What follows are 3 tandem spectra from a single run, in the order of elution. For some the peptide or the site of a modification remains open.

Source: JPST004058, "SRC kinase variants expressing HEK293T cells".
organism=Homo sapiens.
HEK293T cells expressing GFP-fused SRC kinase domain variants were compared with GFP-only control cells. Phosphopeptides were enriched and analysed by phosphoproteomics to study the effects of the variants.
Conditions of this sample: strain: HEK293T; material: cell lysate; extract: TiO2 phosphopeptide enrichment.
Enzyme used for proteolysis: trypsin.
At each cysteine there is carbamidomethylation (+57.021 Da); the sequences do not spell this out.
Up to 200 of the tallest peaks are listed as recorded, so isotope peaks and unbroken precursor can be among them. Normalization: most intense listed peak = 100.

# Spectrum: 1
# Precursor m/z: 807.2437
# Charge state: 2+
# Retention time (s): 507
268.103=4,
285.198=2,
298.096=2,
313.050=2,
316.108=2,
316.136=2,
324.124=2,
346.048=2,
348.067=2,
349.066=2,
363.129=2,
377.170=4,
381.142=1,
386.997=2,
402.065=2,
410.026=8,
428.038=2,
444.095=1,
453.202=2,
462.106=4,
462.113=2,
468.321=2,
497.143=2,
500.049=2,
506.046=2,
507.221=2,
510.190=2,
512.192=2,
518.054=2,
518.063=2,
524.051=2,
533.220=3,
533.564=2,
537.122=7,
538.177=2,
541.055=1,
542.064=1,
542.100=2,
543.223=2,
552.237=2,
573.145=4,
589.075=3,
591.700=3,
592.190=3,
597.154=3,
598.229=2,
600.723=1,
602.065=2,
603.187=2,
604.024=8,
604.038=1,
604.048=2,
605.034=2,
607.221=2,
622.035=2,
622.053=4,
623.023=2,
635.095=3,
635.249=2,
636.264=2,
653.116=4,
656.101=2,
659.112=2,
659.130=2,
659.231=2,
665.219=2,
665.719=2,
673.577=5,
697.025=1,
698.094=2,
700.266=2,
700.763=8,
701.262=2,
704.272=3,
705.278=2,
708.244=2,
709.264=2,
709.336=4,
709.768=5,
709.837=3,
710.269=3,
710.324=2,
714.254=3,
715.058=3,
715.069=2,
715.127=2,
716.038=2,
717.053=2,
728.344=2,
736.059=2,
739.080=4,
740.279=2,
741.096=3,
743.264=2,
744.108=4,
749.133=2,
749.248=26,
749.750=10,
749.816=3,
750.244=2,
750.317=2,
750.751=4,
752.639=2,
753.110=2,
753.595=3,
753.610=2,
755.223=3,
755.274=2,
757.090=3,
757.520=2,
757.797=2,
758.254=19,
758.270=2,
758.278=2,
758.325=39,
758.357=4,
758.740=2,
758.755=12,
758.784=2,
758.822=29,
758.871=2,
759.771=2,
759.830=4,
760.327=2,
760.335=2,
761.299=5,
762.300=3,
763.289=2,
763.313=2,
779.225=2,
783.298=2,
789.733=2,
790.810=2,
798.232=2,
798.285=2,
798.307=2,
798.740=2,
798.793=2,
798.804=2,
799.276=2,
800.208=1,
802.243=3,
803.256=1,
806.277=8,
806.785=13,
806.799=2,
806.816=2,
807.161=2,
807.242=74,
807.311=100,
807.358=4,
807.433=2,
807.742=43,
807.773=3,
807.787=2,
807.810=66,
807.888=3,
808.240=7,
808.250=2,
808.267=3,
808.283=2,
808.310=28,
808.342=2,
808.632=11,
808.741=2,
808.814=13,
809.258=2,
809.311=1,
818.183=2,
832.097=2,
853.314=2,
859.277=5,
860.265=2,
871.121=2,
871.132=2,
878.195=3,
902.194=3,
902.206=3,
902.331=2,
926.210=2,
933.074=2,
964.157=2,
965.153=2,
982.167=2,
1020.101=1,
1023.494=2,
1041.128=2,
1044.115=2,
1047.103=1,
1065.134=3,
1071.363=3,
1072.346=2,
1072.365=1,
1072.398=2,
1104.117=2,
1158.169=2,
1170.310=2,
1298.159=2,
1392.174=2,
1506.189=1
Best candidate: EGEET[+79.9663]EGS[+79.9663]EEDDK
Reliability: fairly high, 90%
Other contenders: none
Molecular formula: C55H86N14O38P2; Protein match: Nuclear autoantigenic sperm protein (NASP, P49321)
Identified fragments: b3 at 316.108; y3 at 377.170; y5 at 635.249; y11-H3PO4++ at 665.219; y11-H3PO4++ isotope at 665.719; y6-H3PO4 at 704.272; y6-H3PO4 isotope at 705.278; b7-H3PO4 at 714.254; b6 at 755.223; precursor-H3PO4++ at 758.254; y7-H3PO4 at 761.299; y7-H3PO4 isotope at 762.300; precursor-H2O++ at 798.232; precursor-H2O++ isotope at 798.740; y6 at 802.243; precursor++ at 807.242; y7 at 859.277; y9-H3PO4 at 1071.363; y9-H3PO4 isotope at 1072.365

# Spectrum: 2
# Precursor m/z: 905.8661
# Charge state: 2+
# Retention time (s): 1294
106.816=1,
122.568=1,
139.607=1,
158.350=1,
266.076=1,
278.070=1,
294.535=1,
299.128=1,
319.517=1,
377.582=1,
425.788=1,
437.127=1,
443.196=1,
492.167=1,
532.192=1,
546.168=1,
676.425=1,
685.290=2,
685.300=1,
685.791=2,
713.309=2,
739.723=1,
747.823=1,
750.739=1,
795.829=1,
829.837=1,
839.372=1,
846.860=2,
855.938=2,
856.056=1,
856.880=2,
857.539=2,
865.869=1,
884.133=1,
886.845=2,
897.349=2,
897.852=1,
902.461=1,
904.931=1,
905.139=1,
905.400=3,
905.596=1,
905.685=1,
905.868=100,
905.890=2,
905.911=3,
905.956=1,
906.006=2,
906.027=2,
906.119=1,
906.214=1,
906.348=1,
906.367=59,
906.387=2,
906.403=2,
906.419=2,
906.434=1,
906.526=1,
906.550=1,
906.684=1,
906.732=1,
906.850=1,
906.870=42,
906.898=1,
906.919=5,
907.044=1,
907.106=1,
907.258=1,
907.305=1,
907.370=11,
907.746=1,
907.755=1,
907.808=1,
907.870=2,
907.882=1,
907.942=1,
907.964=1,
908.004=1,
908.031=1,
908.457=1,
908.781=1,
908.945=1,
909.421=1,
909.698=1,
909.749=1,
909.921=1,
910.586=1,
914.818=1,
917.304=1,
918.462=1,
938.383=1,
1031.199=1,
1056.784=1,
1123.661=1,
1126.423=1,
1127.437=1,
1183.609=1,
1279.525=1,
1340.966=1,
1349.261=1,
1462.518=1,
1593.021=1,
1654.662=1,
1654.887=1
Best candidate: YYDSRPGGYGYGY[+79.9663]GR
Reliability: low, 60%
Other contenders: none
Identified fragments: y4 at 532.192; b5 at 685.290; b7 at 839.372; precursor-H3PO4++ at 856.880; precursor-NH3++ at 897.349; precursor-NH3++ isotope at 897.852; y10 at 1126.423; b11 at 1279.525

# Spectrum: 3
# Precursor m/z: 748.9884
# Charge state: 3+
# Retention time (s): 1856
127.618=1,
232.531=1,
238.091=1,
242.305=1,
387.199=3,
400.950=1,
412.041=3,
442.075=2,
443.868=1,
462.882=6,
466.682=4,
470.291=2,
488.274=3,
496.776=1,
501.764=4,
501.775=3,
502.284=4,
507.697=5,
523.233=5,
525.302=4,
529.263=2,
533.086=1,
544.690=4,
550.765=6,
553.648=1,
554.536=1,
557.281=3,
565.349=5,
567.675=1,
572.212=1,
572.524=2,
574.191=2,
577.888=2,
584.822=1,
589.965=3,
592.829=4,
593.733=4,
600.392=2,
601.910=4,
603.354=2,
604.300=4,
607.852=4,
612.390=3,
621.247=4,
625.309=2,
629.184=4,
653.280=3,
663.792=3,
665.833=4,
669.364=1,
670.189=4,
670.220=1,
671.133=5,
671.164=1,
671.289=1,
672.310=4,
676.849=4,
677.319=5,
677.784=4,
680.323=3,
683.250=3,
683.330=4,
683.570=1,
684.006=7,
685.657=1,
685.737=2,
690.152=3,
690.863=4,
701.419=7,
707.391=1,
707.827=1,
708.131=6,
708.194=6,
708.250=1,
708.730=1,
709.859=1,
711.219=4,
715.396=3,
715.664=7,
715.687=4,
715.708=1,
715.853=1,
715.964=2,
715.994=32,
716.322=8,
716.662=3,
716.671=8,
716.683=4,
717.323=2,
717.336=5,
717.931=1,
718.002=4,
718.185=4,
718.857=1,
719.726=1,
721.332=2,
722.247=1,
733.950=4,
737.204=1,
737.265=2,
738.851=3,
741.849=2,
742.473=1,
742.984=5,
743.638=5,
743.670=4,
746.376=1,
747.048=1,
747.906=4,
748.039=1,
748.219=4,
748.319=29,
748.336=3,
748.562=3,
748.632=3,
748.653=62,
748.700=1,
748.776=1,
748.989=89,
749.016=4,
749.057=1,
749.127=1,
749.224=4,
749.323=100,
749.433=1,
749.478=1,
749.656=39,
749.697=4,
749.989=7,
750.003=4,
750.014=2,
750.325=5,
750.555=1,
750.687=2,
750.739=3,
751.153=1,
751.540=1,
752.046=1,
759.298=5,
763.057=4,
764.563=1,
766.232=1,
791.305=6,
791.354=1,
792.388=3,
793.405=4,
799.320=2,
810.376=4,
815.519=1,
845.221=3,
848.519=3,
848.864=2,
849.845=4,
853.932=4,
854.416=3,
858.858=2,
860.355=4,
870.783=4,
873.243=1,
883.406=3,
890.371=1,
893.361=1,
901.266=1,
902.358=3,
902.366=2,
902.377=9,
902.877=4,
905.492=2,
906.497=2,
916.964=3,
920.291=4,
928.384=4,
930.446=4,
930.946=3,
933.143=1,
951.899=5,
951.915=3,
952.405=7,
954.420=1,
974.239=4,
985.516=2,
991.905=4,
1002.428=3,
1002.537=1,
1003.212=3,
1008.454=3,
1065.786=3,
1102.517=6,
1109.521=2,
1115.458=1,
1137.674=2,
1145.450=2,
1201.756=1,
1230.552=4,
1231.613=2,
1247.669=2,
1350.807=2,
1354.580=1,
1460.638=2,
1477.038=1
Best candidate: DNLVSS[+79.9663]IHTDDS[+79.9663]LEVERR
Reliability: low, 50%
Other contenders: DNLVSS[+79.9663]IHT[+79.9663]DDSLEVERR [very low, 25%]; DNLVSSIHT[+79.9663]DDS[+79.9663]LEVERR [very low, 10%]
Protein match: Zinc finger MYM-type protein 4 (ZMYM4, Q5VZL5)
Identified fragments, assuming the first: b5 at 529.263; y9-H3PO4++ at 550.765; precursor-H2O+++ at 742.984; precursor+++ at 748.989; y13-H2O++ at 849.845; y13++ at 858.858; b15++ at 893.361; y14++ at 902.366; b8-H2O at 928.384; y15++ at 951.899; y15++ isotope at 952.405; y8-H3PO4 at 985.516; y16++ at 1008.454; b10-NH3 at 1145.450